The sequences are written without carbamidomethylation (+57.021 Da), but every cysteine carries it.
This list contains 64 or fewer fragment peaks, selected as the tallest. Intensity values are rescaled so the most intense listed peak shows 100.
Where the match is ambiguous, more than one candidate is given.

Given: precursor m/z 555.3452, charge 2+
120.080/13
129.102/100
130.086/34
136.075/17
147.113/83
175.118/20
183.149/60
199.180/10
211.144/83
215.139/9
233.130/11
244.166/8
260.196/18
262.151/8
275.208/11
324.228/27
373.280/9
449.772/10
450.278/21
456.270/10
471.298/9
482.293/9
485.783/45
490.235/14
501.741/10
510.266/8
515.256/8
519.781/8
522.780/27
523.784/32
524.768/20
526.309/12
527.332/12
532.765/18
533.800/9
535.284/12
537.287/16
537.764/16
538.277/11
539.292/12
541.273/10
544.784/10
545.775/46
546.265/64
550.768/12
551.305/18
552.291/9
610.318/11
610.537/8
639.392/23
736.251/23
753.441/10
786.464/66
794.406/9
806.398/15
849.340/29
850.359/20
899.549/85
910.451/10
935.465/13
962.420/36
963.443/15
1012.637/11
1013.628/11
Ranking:
#1 PLIFINHKK, probability 99%
Elemental formula: C54H88N14O11
Mass error: +0.1 ppm
Order taken from the database: N6-H7
Peak identities:
immonium F	120.080
y_1-H2O	129.102
y_1-NH3	130.086
y_1	147.113
a_2	183.149
b_2	211.144
y_2	275.208
b_3	324.228
y_7^2+	450.278
b_4	471.298
b_8^2+	482.293
y_4	526.309
y_5	639.392
y_6	786.464
y_7	899.549
y_8	1012.637

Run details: Experimental condition: run type: standard. Fragmentation mode: HCD. The sample consists of synthetic peptides.